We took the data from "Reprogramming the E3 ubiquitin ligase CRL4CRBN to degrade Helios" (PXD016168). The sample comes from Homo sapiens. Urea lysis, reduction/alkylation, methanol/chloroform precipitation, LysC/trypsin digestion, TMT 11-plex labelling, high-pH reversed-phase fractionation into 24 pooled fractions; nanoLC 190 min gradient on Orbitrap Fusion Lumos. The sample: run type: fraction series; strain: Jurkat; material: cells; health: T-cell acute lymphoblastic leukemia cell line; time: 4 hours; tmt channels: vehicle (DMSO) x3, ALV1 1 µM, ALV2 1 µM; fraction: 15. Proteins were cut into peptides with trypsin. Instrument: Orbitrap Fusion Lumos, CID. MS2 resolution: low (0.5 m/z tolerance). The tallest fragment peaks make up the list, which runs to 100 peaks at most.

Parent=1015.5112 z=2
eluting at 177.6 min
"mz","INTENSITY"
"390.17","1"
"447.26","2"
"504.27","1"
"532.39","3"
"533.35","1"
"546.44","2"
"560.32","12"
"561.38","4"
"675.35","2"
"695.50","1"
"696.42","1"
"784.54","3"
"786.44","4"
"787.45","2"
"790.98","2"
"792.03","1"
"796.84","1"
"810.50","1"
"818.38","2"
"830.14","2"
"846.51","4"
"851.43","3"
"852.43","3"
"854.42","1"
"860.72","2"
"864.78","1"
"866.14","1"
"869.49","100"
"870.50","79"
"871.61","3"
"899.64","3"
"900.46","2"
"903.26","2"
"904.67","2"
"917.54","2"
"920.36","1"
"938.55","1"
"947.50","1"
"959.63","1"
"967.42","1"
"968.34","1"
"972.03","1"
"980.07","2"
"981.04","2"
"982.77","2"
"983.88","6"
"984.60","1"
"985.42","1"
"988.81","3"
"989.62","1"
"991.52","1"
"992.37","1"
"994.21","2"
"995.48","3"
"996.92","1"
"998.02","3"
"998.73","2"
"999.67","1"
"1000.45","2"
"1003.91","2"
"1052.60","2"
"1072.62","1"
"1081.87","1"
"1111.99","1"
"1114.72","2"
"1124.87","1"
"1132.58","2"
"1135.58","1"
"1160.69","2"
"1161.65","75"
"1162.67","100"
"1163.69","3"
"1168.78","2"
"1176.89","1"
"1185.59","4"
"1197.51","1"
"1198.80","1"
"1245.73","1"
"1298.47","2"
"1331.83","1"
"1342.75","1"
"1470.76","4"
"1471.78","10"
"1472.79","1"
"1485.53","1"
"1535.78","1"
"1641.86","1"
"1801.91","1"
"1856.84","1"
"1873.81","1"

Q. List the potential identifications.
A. [TMT6plex]-C[Carbamidomethyl]GLPEIFDPPEELER
Match confidence: very strong

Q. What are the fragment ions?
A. {"869.49": "y7", "1470.76": "y12", "447.26": "b2", "560.32": "b3", "786.44": "b5", "899.64": "b6", "1161.65": "b8", "851.43": "y7-H2O", "852.43": "y7-NH3", "532.39": "a3", "561.38": "b3 isotope", "787.45": "b5 isotope", "900.46": "b6 isotope"}

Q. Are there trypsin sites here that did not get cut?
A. No missed cleavages.

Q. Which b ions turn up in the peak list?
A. b2, b3, b5, b6 and b8.

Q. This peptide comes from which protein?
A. NAD-dependent protein deacylase sirtuin-6 (SIRT6, Q8N6T7), residues 18 to 32.

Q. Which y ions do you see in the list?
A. y7 and y12.